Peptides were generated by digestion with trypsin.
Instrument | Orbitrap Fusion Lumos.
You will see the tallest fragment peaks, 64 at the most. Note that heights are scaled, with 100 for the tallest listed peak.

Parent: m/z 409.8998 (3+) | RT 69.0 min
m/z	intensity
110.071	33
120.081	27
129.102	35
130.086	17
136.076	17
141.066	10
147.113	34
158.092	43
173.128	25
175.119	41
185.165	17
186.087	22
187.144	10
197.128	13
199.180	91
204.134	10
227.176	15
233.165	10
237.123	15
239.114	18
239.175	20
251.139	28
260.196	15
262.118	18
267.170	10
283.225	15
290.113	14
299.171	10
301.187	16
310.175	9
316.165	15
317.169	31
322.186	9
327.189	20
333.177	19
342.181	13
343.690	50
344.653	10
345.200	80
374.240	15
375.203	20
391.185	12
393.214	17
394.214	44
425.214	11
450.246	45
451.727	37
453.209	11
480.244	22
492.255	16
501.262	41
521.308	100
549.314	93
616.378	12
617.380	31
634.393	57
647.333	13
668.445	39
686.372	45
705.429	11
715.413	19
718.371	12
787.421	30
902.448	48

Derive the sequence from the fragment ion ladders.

Precursor record: m/z 409.8998 | charge 3+ | neutral mass 1226.678 Da.

Reading from the C-terminal end, the y series starts at water plus a proton (19.018):
y1 175.119: +156.101 = R
y2 322.186: +147.067 = F
y3 450.246: +128.060 = Q
y4 549.314: +99.068 = V
y5 686.372: +137.058 = H
y6 787.421: +101.049 = T
y7 902.448: +115.027 = D
From the last y ion up to MH+: 325.24 = an open gap

Combined: [325.24 Da]DTHVQFR. These steps give only the mass of each gap.

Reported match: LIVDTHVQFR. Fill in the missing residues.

325.24 = LIV (calculated 325.237)
Whole peptide: calculated 1226.677 Da, measured 1226.678.

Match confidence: confident
Fragment assignments: 110.071 Imm-H; 120.081 Imm-F; 158.092 y1-17; 175.119 y1; 199.180 a2; 227.176 b2; 239.114 internal TH; 322.186 y2; 343.690 y5^2+; 375.203 internal VQF; 394.214 y6^2+; 450.246 y3; 451.727 y7^2+; 453.209 internal VDTH; 492.255 y8-18^2+; 501.262 y8^2+; 549.314 y4; 686.372 y5; 787.421 y6; 902.448 y7